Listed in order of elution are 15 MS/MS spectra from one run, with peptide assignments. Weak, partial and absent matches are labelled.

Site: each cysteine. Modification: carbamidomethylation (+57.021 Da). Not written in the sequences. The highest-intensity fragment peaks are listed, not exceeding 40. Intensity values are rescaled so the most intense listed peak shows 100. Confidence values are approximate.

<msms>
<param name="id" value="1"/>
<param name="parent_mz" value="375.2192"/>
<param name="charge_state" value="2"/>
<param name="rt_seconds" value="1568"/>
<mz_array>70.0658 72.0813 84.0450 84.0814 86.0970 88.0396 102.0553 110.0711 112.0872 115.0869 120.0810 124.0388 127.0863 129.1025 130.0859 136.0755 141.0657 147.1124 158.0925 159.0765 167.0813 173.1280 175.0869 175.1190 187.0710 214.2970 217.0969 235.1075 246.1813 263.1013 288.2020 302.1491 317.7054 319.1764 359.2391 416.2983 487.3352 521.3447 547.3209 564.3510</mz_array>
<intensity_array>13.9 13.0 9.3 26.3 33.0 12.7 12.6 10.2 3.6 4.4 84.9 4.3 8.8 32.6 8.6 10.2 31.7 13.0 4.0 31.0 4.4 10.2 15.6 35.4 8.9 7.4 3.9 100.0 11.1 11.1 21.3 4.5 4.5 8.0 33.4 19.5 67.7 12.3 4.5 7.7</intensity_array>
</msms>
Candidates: none found

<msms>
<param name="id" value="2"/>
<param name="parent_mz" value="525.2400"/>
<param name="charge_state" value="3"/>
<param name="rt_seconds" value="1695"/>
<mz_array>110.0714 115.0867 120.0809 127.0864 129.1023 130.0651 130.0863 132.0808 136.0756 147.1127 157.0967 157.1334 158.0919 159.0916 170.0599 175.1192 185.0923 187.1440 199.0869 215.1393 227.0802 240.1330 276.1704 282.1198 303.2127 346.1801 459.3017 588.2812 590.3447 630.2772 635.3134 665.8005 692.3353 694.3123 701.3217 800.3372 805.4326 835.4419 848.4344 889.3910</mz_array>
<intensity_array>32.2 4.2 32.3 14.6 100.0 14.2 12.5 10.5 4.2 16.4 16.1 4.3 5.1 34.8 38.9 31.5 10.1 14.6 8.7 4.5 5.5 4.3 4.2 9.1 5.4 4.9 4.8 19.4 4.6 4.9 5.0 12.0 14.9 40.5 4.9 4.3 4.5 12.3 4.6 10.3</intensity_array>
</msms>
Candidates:
* WGGGGGGRWDGGQGGGR - probable
What each peak is:
694.3123: y16++
159.0916: immonium W
175.1192: y1+
588.2812: y7+
665.8005: y15++
889.3910: y9+
158.0919: y1-NH3+
346.1801: y4+

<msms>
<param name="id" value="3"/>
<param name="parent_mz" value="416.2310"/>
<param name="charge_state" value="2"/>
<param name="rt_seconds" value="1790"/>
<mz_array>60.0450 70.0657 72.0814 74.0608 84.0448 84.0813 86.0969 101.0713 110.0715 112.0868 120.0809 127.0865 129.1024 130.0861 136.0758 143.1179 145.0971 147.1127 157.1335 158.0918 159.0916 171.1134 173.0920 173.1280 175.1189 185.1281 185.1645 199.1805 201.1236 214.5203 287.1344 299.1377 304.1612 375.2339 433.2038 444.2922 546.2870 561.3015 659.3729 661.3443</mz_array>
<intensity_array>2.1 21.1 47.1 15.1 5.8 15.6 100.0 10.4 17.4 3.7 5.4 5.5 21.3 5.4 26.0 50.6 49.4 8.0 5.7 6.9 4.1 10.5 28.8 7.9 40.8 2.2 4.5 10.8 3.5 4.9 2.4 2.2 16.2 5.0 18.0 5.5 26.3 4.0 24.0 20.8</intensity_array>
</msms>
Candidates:
* TALIEER - probable
What each peak is:
86.0969: immonium L/I
145.0971: a2+
175.1189: y1+
173.0920: b2+
546.2870: y4+
659.3729: y5+
433.2038: y3+
304.1612: y2+
74.0608: a1+
158.0918: y1-NH3+
84.0448: immonium E-H2O
157.1335: int. AL-CO
112.0868: immonium R-NH3
287.1344: y2-NH3+
185.1281: int. AL

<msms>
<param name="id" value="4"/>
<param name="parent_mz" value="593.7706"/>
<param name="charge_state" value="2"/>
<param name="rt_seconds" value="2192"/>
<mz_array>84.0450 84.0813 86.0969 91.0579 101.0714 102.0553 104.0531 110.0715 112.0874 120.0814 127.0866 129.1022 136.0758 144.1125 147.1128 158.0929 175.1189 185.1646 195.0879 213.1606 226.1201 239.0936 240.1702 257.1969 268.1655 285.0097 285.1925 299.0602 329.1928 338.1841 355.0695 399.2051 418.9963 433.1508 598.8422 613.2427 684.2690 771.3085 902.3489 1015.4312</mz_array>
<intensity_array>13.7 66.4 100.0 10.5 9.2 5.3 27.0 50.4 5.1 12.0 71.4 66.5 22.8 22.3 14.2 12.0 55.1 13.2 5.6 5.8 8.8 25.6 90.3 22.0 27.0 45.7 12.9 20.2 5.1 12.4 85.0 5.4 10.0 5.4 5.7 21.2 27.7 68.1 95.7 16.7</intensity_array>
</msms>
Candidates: not identified

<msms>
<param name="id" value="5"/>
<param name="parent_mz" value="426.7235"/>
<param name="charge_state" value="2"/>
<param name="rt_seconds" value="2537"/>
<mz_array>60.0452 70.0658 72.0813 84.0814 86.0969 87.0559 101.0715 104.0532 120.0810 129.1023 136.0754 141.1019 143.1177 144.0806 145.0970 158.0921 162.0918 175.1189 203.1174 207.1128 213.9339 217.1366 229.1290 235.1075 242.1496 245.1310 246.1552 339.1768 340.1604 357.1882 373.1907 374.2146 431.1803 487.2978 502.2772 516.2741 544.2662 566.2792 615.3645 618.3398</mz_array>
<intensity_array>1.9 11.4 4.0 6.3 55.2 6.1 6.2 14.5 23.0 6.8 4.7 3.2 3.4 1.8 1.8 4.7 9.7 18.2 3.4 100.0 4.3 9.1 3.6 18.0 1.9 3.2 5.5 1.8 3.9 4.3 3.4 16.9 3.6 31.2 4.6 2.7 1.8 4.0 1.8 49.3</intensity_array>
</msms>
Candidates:
* SFMIQAR - probable
What each peak is:
207.1128: a2+
86.0969: immonium L/I
618.3398: y5+
487.2978: y4+
120.0810: immonium F
175.1189: y1+
235.1075: b2+
374.2146: y3+
104.0532: immonium M
217.1366: int. MI-CO
101.0715: immonium Q
246.1552: y2+
158.0921: y1-NH3+
357.1882: y3-NH3+
229.1290: y2-NH3+
373.1907: int. MIQ
245.1310: int. MI
60.0452: a1+
242.1496: int. IQ

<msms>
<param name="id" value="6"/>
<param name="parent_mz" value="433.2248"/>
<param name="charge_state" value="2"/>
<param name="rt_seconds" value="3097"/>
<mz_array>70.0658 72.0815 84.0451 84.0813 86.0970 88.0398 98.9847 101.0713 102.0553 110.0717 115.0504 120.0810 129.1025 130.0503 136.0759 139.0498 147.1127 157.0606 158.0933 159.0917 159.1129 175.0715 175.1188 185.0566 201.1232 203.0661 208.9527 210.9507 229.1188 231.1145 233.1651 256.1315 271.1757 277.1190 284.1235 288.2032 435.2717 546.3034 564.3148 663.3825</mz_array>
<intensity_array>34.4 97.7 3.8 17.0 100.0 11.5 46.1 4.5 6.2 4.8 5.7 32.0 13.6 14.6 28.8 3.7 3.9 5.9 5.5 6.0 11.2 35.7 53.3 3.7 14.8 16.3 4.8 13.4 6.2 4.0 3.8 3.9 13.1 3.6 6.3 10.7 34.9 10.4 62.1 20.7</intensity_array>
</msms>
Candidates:
* DSVEFLR - probable
What each peak is:
86.0970: immonium L/I
72.0815: immonium V
564.3148: y4+
175.1188: y1+
175.0715: a2+
435.2717: y3+
120.0810: immonium F
663.3825: y5+
203.0661: b2+
201.1232: int. VE-CO
271.1757: y2-NH3+
88.0398: a1+
288.2032: y2+
546.3034: y4-H2O+
284.1235: b3-H2O+
102.0553: immonium E
229.1188: int. VE
158.0933: y1-NH3+
84.0451: immonium E-H2O
185.0566: b2-H2O+
277.1190: int. EF

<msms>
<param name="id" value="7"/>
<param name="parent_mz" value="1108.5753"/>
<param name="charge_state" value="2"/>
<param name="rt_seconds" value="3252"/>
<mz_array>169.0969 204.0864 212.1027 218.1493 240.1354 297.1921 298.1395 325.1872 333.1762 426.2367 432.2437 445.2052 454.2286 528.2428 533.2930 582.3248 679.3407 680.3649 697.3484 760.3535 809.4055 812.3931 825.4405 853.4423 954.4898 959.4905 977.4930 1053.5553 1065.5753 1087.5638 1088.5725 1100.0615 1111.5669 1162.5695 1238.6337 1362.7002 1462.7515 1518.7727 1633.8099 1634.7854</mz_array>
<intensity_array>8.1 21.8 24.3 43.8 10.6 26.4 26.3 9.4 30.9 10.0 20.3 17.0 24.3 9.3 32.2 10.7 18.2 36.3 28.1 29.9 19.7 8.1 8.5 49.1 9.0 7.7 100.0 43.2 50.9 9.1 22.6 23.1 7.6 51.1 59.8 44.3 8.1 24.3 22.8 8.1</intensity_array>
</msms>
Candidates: no reliable match

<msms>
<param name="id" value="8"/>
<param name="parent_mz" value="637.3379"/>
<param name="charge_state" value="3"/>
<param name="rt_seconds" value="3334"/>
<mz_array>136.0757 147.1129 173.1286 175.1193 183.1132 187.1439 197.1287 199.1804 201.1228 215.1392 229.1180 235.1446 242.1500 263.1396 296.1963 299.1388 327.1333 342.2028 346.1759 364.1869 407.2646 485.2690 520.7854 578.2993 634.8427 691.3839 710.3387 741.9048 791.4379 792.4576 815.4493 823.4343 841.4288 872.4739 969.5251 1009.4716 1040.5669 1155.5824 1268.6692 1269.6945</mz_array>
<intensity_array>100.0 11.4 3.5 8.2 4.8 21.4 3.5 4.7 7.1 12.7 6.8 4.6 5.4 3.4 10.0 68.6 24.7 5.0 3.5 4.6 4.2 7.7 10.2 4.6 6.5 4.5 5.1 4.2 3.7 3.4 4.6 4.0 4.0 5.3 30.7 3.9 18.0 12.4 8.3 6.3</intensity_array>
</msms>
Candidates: none found
Some peaks fit a peptide that may have been co-isolated: YYVTIIDAPGHRDFIK (3+), giving y1+ 147.1129, b2+ 327.1333, y3+ 407.2646, y6+ 815.4493, y7+ 872.4739, y8+ 969.5251, y9+ 1040.5669, y11+ 1268.6692

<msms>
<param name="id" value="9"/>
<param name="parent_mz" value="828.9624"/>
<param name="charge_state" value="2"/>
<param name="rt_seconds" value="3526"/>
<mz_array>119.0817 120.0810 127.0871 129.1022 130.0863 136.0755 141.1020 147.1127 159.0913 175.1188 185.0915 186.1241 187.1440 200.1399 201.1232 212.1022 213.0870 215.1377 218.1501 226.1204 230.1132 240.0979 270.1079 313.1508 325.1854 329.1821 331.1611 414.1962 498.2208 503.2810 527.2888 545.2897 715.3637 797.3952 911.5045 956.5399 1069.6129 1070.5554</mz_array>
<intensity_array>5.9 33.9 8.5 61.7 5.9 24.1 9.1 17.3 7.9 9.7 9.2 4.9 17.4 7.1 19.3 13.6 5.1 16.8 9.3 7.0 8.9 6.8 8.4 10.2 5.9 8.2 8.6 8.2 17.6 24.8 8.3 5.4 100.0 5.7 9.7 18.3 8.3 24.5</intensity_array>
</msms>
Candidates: no peptide assigned

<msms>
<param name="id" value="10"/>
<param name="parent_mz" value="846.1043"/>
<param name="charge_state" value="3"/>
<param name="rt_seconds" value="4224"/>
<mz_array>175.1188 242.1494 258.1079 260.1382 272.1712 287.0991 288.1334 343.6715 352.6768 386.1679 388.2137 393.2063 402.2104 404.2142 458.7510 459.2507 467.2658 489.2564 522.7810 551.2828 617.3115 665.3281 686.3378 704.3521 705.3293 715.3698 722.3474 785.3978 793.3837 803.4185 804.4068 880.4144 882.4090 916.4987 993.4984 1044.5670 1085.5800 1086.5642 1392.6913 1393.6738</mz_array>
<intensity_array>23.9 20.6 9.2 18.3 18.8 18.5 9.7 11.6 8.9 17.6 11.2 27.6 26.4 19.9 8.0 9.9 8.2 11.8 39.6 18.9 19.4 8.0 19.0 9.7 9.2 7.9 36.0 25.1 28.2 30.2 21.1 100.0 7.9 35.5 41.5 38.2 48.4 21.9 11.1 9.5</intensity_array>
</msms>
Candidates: no reliable match
Some peaks fit a peptide that may have been co-isolated: HTHLQSVLQVGNDLISAGNFGAEK (3+), giving y4+ 404.2142, b4+ 489.2564, y5+ 551.2828, b5+ 617.3115, y6+ 665.3281, b6+ 704.3521, y7+ 722.3474, y8+ 793.3837, b7+ 803.4185, y9+ 880.4144, b8+ 916.4987, y10+ 993.4984

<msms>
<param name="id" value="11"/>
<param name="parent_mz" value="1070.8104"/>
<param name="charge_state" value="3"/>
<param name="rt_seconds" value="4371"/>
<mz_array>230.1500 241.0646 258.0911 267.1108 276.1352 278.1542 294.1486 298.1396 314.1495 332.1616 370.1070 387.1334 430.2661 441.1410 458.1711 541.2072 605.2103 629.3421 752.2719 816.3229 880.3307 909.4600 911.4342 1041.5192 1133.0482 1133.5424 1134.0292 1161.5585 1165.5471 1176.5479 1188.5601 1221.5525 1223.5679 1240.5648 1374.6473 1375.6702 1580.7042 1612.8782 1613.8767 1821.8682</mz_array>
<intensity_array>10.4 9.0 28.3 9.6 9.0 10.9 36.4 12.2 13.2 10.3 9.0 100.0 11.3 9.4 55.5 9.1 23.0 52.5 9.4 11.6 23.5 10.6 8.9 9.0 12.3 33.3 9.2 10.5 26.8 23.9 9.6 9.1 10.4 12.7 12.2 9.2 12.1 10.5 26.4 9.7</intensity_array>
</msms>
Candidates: unidentified

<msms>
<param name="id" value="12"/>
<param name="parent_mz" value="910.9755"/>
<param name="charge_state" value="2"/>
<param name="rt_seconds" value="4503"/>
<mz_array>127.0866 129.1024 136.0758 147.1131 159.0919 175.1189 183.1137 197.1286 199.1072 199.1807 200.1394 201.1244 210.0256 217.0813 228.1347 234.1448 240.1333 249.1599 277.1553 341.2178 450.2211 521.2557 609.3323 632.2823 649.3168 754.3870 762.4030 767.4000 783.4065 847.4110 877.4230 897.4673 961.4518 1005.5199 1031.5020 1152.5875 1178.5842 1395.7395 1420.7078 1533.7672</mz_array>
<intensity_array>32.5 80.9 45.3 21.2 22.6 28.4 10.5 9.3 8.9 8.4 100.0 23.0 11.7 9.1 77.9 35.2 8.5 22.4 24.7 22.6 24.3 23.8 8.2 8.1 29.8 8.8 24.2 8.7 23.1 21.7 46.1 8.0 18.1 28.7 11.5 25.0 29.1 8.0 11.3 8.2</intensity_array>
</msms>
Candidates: unidentified

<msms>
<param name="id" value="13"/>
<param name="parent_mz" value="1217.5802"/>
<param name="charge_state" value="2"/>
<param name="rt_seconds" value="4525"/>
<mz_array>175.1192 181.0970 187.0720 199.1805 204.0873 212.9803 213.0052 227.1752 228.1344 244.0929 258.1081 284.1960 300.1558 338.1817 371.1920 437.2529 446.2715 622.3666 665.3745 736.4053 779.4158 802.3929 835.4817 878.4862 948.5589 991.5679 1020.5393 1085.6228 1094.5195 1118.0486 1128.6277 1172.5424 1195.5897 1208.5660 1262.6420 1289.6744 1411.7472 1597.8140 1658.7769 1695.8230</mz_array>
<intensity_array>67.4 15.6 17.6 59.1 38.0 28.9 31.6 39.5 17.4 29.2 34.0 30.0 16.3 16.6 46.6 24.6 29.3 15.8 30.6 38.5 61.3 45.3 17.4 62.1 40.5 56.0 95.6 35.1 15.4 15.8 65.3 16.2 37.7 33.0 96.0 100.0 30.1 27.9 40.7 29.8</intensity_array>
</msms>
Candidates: unidentified

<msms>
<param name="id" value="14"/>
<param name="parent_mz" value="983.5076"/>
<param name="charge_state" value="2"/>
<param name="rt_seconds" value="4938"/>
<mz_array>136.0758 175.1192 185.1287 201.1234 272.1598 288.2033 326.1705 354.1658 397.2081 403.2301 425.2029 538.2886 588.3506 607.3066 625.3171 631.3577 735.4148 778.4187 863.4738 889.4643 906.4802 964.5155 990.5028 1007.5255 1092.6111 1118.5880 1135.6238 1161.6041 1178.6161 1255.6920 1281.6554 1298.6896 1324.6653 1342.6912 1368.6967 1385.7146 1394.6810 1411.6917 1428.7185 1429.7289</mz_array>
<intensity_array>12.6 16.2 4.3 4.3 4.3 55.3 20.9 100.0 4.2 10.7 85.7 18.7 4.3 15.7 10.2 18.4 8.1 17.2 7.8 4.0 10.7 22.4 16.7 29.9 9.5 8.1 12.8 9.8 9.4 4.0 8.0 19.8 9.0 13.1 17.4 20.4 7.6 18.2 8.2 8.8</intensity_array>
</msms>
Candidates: unknown

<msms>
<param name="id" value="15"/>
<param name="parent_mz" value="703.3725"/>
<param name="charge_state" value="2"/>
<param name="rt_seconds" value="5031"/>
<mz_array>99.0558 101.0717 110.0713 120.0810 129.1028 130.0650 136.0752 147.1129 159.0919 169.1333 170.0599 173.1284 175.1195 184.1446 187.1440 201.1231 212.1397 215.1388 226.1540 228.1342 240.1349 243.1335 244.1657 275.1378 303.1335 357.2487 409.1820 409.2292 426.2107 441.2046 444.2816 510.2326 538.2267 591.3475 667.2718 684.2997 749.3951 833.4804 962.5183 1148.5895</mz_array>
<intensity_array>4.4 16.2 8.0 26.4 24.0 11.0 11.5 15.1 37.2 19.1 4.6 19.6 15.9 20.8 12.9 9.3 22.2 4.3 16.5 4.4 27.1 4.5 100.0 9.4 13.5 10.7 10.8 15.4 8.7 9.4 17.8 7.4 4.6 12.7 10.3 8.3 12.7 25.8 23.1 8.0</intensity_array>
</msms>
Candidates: no reliable match

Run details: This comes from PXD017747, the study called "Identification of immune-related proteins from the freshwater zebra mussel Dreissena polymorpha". The sample comes from Dreissena polymorpha. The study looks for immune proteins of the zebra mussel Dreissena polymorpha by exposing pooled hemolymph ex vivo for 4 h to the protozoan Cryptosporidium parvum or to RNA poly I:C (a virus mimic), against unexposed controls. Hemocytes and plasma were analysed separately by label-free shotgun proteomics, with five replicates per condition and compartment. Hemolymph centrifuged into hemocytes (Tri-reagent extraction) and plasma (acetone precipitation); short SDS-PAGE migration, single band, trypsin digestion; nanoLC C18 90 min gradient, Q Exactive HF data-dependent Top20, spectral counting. Protein digestion was performed with trypsin. Instrument = Q Exactive HF.